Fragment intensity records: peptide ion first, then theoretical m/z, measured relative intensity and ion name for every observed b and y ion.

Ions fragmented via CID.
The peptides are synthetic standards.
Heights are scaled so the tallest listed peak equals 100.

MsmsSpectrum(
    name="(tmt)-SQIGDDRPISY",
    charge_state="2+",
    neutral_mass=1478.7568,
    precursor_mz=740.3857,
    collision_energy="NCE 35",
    masses=np.array([269.1132, 317.2022, 445.2608, 461.7169, 479.2500, 501.2643, 549.7907, 558.3448, 582.2882, 606.3327, 615.3663, 635.3511, 649.8488, 730.3933, 750.3781, 845.4202, 865.4050, 922.4265, 1001.5214, 1035.5105, 1163.5691]),
    heights=np.array([2.0, 5.0, 14.0, 1.0, 6.0, 23.0, 1.0, 13.0, 1.0, 7.0, 7.0, 60.0, 17.0, 84.0, 100.0, 49.0, 2.0, 12.0, 6.0, 7.0, 3.0]),
    annotation=["y2", "b1", "b2", "y8²⁺", "y4", "b7²⁺", "b8²⁺", "b3", "y10²⁺", "b9²⁺", "b4", "y5", "b10²⁺", "b5", "y6", "b6", "y7", "y8", "b7", "y9", "y10"]
)

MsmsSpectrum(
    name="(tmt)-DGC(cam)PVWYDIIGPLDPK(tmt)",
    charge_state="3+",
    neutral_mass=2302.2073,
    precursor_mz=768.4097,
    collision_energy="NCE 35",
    masses=np.array([376.2757, 399.7498, 402.2186, 428.2605, 473.3285, 484.8026, 541.3445, 562.2493, 588.3555, 598.8580, 659.3020, 680.3897, 701.4395, 758.3704, 798.4922, 822.9636, 855.5137, 871.4899, 944.4498, 951.5052, 968.5978, 980.0160, 1081.6819, 1107.5131, 1222.5400, 1335.6241, 1448.7081, 1505.7296]),
    heights=np.array([16.0, 45.0, 1.0, 17.0, 100.0, 12.0, 3.0, 8.0, 19.0, 2.0, 4.0, 3.0, 4.0, 11.0, 81.0, 1.0, 75.0, 1.0, 14.0, 2.0, 11.0, 3.0, 1.0, 7.0, 11.0, 13.0, 32.0, 21.0]),
    annotation=["y1", "y5²⁺", "b2", "y6²⁺", "y2", "y7²⁺", "y8²⁺", "b3", "y3", "y9²⁺", "b4", "y10²⁺", "y4", "b5", "y5", "y12²⁺", "y6", "y13²⁺", "b6", "y14²⁺", "y7", "y15²⁺", "y8", "b7", "b8", "b9", "b10", "b11"]
)

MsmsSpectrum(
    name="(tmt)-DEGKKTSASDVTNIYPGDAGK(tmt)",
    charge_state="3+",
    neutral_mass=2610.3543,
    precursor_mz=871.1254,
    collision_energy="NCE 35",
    masses=np.array([345.1971, 376.2757, 387.2214, 433.2972, 468.7531, 474.2397, 504.3343, 619.3613, 659.3562, 674.3513, 676.3827, 724.8751, 739.8881, 773.4355, 781.8966, 783.4041, 818.9226, 838.4387, 862.4387, 888.4988, 912.9625, 919.9703, 936.4988, 968.4967, 997.0074, 1046.5680, 1049.5829, 1054.5209, 1069.5682, 1090.0394, 1163.6259, 1264.6735, 1448.7430, 1675.8700]),
    heights=np.array([5.0, 5.0, 4.0, 5.0, 2.0, 3.0, 24.0, 4.0, 1.0, 2.0, 24.0, 16.0, 1.0, 88.0, 72.0, 25.0, 4.0, 100.0, 8.0, 1.0, 2.0, 94.0, 23.0, 3.0, 1.0, 3.0, 5.0, 17.0, 4.0, 5.0, 5.0, 3.0, 1.0, 1.0]),
    annotation=["b1", "y1", "y6²⁺", "y2", "y7²⁺", "b2", "y3", "y4", "b4", "b11²⁺", "y5", "b12²⁺", "y12²⁺", "y6", "b13²⁺", "y13²⁺", "y14²⁺", "b14²⁺", "y15²⁺", "b6", "y16²⁺", "b15²⁺", "y7", "b16²⁺", "b17²⁺", "b8", "y8", "b18²⁺", "y19²⁺", "b19²⁺", "y9", "y10", "b12", "b14"]
)

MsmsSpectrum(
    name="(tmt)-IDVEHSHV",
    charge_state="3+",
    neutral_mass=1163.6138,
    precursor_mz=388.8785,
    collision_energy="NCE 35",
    masses=np.array([118.0863, 128.0762, 240.1217, 255.1452, 304.6430, 342.1772, 343.2543, 354.1772, 412.2292, 455.7452, 458.2812, 479.2361, 524.2747, 557.3496, 608.2787, 686.3922, 823.4511, 910.4832]),
    heights=np.array([7.0, 2.0, 32.0, 7.0, 7.0, 20.0, 12.0, 100.0, 14.0, 8.0, 79.0, 29.0, 66.0, 31.0, 5.0, 13.0, 2.0, 3.0]),
    annotation=["y1", "y2²⁺", "y4²⁺", "y2", "y5²⁺", "y3", "b1", "y6²⁺", "b5²⁺", "b6²⁺", "b2", "y4", "b7²⁺", "b3", "y5", "b4", "b5", "b6"]
)

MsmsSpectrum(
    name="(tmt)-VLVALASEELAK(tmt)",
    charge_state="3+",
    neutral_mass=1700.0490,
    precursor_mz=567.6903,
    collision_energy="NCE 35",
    masses=np.array([280.7021, 345.2234, 376.2757, 442.3227, 447.3128, 453.2607, 488.7793, 541.3911, 545.3213, 560.3969, 612.4282, 630.3741, 689.4395, 725.5123, 796.5494, 818.4821, 883.5814, 905.5141, 976.5513, 1141.6666]),
    heights=np.array([2.5, 3.7, 100.0, 8.6, 71.6, 9.9, 13.6, 11.1, 28.4, 24.7, 2.5, 3.7, 6.2, 6.2, 13.6, 2.5, 7.4, 2.5, 1.2, 2.5]),
    annotation=["y3²⁺", "y4²⁺", "y1", "b2", "y2", "y6²⁺", "y7²⁺", "b3", "y8²⁺", "y3", "b4", "y10²⁺", "y4", "b5", "b6", "y5", "b7", "y6", "y7", "b9"]
)

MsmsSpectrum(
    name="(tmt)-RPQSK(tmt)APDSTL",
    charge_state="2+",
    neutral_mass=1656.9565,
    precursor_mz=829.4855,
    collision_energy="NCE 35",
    masses=np.array([386.2713, 528.3399, 563.8585, 612.3849, 669.8983, 713.4144, 763.9382, 1047.5884, 1126.7097, 1272.6997]),
    heights=np.array([4.0, 3.0, 6.0, 2.0, 100.0, 3.0, 6.0, 1.0, 2.0, 6.0]),
    annotation=["b1", "b5²⁺", "b6²⁺", "b7²⁺", "b8²⁺", "b9²⁺", "b10²⁺", "y8", "b6", "y10"]
)

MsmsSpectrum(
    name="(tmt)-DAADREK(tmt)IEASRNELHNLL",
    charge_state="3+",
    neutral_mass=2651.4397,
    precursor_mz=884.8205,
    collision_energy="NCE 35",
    masses=np.array([248.6475, 345.1971, 379.7034, 416.2343, 444.2246, 487.2714, 496.2878, 583.8174, 602.2983, 609.3719, 622.8536, 679.3956, 704.8808, 738.4145, 743.9169, 758.3994, 779.4355, 822.9515, 852.4574, 887.4420, 901.0021, 948.0310, 958.0235, 1008.5585, 1022.5448, 1026.0815, 1079.0868, 1083.5951, 1095.5906, 1119.1136, 1147.6163, 1154.6322, 1166.6277, 1204.6378, 1295.6703, 1357.7839, 1408.7543]),
    heights=np.array([3.7, 20.4, 1.9, 5.6, 3.7, 5.6, 5.6, 7.4, 48.1, 7.4, 7.4, 7.4, 5.6, 3.7, 29.6, 9.3, 9.3, 25.9, 51.9, 5.6, 7.4, 11.1, 7.4, 13.0, 18.5, 100.0, 16.7, 9.3, 3.7, 5.6, 18.5, 42.6, 22.2, 3.7, 3.7, 1.9, 1.9]),
    annotation=["y4²⁺", "b1", "b5²⁺", "b2", "b6²⁺", "b3", "y4", "y10²⁺", "b4", "y5", "b7²⁺", "b8²⁺", "y12²⁺", "y6", "b9²⁺", "b5", "b10²⁺", "b11²⁺", "y7", "b6", "b12²⁺", "y14²⁺", "b13²⁺", "y8", "b14²⁺", "y15²⁺", "b15²⁺", "y16²⁺", "y9", "y17²⁺", "b16²⁺", "y18²⁺", "y10", "b17²⁺", "y11", "b8", "y12"]
)

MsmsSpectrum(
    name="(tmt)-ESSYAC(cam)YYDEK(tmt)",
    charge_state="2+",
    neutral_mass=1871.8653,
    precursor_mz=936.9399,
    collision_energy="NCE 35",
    masses=np.array([359.2128, 376.2757, 446.2448, 473.7396, 505.3183, 533.2769, 620.3453, 696.3402, 767.3773, 783.4086, 946.4719, 1090.4713, 1106.5026, 1177.5397, 1253.5345, 1340.6030, 1368.5615, 1427.6350, 1497.6041, 1514.6671]),
    heights=np.array([16.0, 22.0, 6.0, 2.0, 92.0, 13.0, 15.0, 21.0, 27.0, 20.0, 13.0, 19.0, 26.0, 26.0, 13.0, 14.0, 100.0, 14.0, 17.0, 21.0]),
    annotation=["b1", "y1", "b2", "y5²⁺", "y2", "b3", "y3", "b4", "b5", "y4", "y5", "b7", "y6", "y7", "b8", "y8", "b9", "y9", "b10", "y10"]
)